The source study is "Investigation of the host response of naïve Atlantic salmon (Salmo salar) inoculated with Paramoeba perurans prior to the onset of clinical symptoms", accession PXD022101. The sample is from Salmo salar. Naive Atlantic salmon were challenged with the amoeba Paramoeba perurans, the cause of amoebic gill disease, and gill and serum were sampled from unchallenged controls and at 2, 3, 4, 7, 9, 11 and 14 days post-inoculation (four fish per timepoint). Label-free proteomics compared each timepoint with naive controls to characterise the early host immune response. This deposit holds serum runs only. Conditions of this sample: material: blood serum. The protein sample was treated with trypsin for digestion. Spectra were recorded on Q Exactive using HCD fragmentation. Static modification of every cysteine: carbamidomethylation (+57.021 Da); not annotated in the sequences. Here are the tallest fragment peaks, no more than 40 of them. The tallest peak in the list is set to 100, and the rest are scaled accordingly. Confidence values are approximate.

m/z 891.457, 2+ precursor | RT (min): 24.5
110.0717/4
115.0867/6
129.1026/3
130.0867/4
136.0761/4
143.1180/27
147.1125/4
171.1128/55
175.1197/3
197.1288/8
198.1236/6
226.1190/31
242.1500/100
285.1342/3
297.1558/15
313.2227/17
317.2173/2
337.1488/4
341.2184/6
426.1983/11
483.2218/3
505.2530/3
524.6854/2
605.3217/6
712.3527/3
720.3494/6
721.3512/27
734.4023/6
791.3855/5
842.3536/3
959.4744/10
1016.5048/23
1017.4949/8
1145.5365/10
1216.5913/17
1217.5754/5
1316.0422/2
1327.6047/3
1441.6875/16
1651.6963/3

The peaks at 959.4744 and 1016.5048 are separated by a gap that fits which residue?
Difference 57.0304, in line with glycine (G) (residue mass 57.0215).

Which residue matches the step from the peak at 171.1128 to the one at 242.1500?
The residue matching the gap of 71.0372 is alanine (A), residue mass 71.0371.

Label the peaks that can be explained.
y1-H2O 129.1026, y1-NH3 130.0867, a2 143.1180, y1 147.1125, b2 171.1128, int(VP) 197.1288, int(PQ-CO) 198.1236, int(PQ) 226.1190, b3 242.1500, int(PQA) 297.1558, a4 313.2227, y3 317.2173, b4 341.2184, int(PQAE) 426.1983, int(PQAEG) 483.2218, y6 605.3217, y15-H2O++ 712.3527, y7 720.3494, y15++ 721.3512, y8 791.3855, y10 959.4744, y11 1016.5048, y12 1145.5365, y13 1216.5913, y14-NH3 1327.6047, y15 1441.6875

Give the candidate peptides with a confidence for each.
AVAVPQAEGPAADNSSGLK
Posterior probability: 0.99

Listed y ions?
y1, y3, y6, y7, y8, y10, y11, y12, y13 and y15.

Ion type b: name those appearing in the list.
b2, b3 and b4.

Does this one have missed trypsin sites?
Missed cleavages: none.